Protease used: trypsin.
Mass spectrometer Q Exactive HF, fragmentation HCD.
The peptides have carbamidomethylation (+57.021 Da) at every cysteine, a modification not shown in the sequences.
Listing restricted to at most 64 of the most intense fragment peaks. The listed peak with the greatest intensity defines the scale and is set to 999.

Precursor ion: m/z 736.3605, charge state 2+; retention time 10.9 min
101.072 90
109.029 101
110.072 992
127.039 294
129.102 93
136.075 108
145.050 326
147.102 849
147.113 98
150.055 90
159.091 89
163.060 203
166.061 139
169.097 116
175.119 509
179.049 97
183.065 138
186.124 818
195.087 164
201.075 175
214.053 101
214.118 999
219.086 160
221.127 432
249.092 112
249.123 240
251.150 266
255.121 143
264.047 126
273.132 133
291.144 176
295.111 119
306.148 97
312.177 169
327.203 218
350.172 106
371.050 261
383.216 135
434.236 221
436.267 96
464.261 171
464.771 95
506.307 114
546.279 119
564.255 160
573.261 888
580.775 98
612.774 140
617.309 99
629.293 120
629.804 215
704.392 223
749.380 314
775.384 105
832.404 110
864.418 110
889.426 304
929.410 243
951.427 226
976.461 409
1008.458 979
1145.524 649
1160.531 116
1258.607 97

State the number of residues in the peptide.
Length: 14 residues.

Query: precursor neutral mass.
1470.706 Da; that is (m/z − 1.00728) times 2.

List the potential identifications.
NVIHGSDSVESATR
Confidence: 0.99

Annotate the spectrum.
y1 +R = 175.119; y4 +SAT = 434.236; y7 +SVE = 749.380; y9 +SD = 951.427; y10 +G = 1008.458; y11 +H = 1145.524; y11^2 = 573.261; y12 +I = 1258.607; y12^2 = 629.804; b2 +NV = 214.118; b3 +I = 327.203; b4 +H = 464.261; y11-H2O^2 = 564.255; a2 = 186.124; a4 = 436.267; HG internal = 195.087; IH internal = 251.150; imm H = 110.072

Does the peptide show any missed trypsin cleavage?
It has none.

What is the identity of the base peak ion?
The signal at m/z 214.118 corresponds to b2, namely the first 2 residues (NV), charge 1+.

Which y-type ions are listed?
y1, y4, y7, y9, y10, y11 and y12.

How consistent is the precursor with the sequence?
The calculated m/z is 736.3604, so the error is +0.1 ppm.